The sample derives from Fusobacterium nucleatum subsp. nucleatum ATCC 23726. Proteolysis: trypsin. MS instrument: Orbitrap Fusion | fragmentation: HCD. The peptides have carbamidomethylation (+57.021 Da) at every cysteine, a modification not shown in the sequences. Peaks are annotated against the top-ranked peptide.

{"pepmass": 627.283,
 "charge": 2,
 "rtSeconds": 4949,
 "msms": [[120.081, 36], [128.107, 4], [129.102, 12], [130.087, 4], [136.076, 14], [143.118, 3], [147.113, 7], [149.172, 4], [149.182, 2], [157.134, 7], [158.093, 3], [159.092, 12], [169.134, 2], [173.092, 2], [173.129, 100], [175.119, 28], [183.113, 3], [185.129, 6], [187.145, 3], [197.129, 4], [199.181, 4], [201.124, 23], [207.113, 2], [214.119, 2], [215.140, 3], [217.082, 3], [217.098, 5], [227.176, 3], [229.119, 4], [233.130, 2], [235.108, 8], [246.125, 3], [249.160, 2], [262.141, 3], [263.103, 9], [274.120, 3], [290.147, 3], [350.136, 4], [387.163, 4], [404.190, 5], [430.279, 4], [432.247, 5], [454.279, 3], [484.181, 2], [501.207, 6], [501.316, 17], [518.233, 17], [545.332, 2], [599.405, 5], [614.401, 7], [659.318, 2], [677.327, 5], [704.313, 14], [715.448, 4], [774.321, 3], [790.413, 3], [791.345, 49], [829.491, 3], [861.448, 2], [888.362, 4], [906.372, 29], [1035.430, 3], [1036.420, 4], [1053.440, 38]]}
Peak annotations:
120.081 Imm-F
158.093 y1-17
159.092 Imm-W
173.129 a2
175.119 y1
183.113 b2-18
201.124 b2
235.108 internal FD-28
246.125 internal SW-28
263.103 internal FD
274.120 internal SW
290.147 y2
350.136 internal FDS
387.163 y3-17
404.190 y3
501.207 y4-17
518.233 y4
704.313 y5
774.321 y6-17
791.345 y6
888.362 y7-18
906.372 y7
1035.430 y8-18
1036.420 y8-17
1053.440 y8
ID: SIFDSWNNDR
How sure: 0.99
Elemental formula: C54H76N16O19
Matched intensity: 70%
Bonds covered: 8 of 9
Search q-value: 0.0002
Source protein: Pyruvate, phosphate dikinase (ppdK, D5RDT8)
Protein positions: 191-200
Organism: Fusobacterium nucleatum
Observed mass: 1252.551 Da